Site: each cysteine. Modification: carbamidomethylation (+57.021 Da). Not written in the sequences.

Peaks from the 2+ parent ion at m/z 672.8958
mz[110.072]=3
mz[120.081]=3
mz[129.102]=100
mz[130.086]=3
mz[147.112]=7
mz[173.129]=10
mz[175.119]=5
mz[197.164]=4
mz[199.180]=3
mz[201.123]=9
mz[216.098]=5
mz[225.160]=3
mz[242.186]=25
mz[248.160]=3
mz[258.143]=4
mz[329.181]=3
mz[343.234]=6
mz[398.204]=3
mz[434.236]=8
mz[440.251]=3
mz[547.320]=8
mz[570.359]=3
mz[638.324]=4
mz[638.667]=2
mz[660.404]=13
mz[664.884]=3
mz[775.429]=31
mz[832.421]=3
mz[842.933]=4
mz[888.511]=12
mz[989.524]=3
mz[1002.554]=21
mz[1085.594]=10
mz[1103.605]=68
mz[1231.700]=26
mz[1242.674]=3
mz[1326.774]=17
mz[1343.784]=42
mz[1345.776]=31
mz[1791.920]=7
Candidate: LKTNIDIISTAR, 0.99
Mods: none | Molecular formula: C58H105N17O19 | Calculated mass: 1343.7773 Da | Explained intensity: 52% | Bonds covered: 9 of 11 | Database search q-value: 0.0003 | Measured neutral mass: 1343.777 Da
Fragment annotation: 173.129 [int(IS-CO)]; 175.119 [y1]; 201.123 [int(IS)]; 216.098 [int(TN)]; 225.160 [b2-NH3]; 242.186 [b2]; 329.181 [int(TNI)]; 343.234 [b3]; 434.236 [y4]; 440.251 [b4-NH3]; 547.320 [y5]; 570.359 [b5]; 660.404 [y6]; 775.429 [y7]; 888.511 [y8]; 1002.554 [y9]; 1085.594 [y10-H2O]; 1103.605 [y10]; 1231.700 [y11]

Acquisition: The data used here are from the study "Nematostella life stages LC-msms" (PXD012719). The analysed material came from Nematostella vectensis. Proteolysis was carried out with trypsin. The data come from Q Exactive. Note that fragments of known charge are reported as if singly charged.